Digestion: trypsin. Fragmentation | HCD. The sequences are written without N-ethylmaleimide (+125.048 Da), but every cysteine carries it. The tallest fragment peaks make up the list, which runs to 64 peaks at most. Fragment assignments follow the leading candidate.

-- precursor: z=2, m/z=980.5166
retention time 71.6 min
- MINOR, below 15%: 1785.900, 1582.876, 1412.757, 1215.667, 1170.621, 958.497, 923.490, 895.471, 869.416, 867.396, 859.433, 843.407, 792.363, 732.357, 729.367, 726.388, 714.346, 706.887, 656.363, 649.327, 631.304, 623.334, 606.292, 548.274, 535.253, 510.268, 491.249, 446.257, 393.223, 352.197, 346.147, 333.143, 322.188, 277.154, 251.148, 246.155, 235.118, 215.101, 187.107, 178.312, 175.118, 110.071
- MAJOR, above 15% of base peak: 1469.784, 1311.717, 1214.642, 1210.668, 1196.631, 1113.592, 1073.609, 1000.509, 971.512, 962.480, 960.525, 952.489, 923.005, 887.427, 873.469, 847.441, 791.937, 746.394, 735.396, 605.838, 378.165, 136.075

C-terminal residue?
It is arginine (R).

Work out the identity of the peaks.
- 175.118: y1 +R
- 246.155: y2 +A
- 393.223: y3 +F
- 746.394: y6 +PQQ
- 847.441: y7 +T
- 960.525: y8 +L
- 1073.609: y9 +L
- 1210.668: y10 +H
- 605.838: y10++
- 1412.757: y12 +TT
- 706.887: y12++
- 1469.784: y13 +G
- 735.396: y13++
- 1582.876: y14 +L
- 791.937: y14++
- 873.469: y15++ +Y
- 923.005: y16++ +V
- 215.101: b2 +DV
- 378.165: b3 +Y
- 491.249: b4 +L
- 548.274: b5 +G
- 887.427: b8 +TTH
- 1000.509: b9 +L
- 1113.592: b10 +L
- 1214.642: b11 +T
- 1785.900: b16
- 729.367: y6-NH3
- 726.388: y13-H2O++
- 631.304: b6-H2O
- 732.357: b7-H2O
- 869.416: b8-H2O
- 1196.631: b11-H2O
- 187.107: a2
- 859.433: a8
- 971.512: parent-H2O++
- 251.148: HL internal
- 277.154: YL internal
- 352.197: THL internal
- 110.071: imm H
- 136.075: imm Y

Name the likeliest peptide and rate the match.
{"DVYLGTTHLLTPQQFAR": "99%"}

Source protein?
BY PROTMAP: gi|472587294|gb|EMS24793.1| Sec1 family protein [Rhodosporidium toruloides NP11] gi|647401221|emb|CDR47304.1| RHTO0S14e01970g1_1 [Rhodosporidium toruloides] (FGENESH: predicted gene_2.581, A0A0K3CEC5, Rhodotorula toruloides), residues 613 to 629; the same sequence is also encoded elsewhere (other genes: 1).

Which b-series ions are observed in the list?
b2, b3, b4, b5, b8, b9, b10, b11 and b16.